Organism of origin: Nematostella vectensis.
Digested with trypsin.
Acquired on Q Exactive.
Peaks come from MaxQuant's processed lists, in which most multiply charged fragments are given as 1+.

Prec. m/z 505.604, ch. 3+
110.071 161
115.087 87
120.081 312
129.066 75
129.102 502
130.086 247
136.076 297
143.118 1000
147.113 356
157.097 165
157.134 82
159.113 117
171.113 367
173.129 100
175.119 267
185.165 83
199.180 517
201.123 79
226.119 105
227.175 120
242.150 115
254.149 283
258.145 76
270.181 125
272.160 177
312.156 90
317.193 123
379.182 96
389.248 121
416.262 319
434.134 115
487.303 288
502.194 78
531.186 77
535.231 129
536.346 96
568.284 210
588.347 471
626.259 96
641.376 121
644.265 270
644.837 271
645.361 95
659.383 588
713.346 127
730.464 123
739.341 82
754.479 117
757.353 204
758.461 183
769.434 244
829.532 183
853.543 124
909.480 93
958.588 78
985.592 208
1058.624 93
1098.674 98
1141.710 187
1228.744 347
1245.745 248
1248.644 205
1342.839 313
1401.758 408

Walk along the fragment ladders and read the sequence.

Precursor record: m/z 505.604 | charge 3+ | neutral mass 1513.790 Da.

y ions, from the C-terminus, starting at water plus a proton (19.018):
y1 175.119: +156.101 = R
y3 317.193: +142.074 = a mass that would fit A + A
y4 416.262: +99.069 = V
y5 487.303: +71.041 = A
y6 588.347: +101.044 = T
y7 659.383: +71.036 = A
Remainder from the last y ion to MH+: 855.41 = an open gap

b ions in order from the N-terminus, measured from a proton (1.007):
b(n) 434.134: +433.127 = an open gap
b(n) 531.186: +97.052 = P
b(n) 644.265: +113.079 = L/I
b(n) 757.353: +113.088 = L/I

Between the cleavages of b 757.353 and y 659.383, by the precursor mass: 99.07 = V

Sequence with mass gaps: {433.127}PLLVATAV{142.074}R. L is written for L/I.

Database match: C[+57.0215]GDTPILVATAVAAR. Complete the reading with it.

C[+57.0215]GDT accounts for the 433.127 gap (calc. 433.127).
AA accounts for the 142.074 gap (calc. 142.074).
The peptide's calculated mass is 1513.792 Da.

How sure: 0.99
Explained peaks:
* 659.38 = y7
* 588.35 = y6
* 416.26 = y4
* 487.30 = y5
* 254.15 = internal VAT-H2O
* 644.27 = b6
* 175.12 = y1
* 757.35 = b7
* 272.16 = internal VAT
* 317.19 = y3
* 641.38 = y7-H2O
* 242.15 = internal AVA
* 434.13 = b4
* 626.26 = b6-H2O
* 739.34 = b7-H2O
* 531.19 = b5